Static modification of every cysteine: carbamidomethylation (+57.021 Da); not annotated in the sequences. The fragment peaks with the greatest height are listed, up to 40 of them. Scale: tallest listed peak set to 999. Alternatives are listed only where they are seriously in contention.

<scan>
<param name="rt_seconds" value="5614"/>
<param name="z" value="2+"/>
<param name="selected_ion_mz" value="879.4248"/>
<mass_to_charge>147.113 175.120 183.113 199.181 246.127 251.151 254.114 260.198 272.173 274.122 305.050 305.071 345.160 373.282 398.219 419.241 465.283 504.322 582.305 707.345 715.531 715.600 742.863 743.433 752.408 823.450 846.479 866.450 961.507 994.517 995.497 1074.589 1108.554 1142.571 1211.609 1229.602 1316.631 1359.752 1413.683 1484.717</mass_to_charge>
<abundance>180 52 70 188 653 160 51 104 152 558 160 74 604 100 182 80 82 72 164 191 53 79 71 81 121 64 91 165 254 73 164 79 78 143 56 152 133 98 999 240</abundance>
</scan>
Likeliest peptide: CLAPSSFENGIYFPR
Probability correct: 0.99
PTMs: only the fixed ones | Molecular formula: C80H116N20O23S | Matched intensity: 66% | Cleavages seen: 12 of 14 | Protein: Complement C2 (C2, P21180) | Order taken from the database: C1-L2, G10-I11
Fragment annotation: 175.120 y1 | 272.173 y2 | 419.241 y3 | 582.305 y4 | 752.408 y6 | 866.450 y7 | 995.497 y8 | 1142.571 y9 | 1229.602 y10 | 1316.631 y11 | 1413.683 y12 | 707.345 y12^2+ | 1484.717 y13 | 742.863 y13^2+ | 274.122 b2 | 345.160 b3 | 246.127 a2

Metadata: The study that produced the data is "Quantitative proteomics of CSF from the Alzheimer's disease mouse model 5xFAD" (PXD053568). Taxonomy: Mus musculus. Conditions of this sample: material: cerebrospinal fluid. Proteins were proteolysed with trypsin. Spectra were recorded on Q Exactive HF using HCD fragmentation.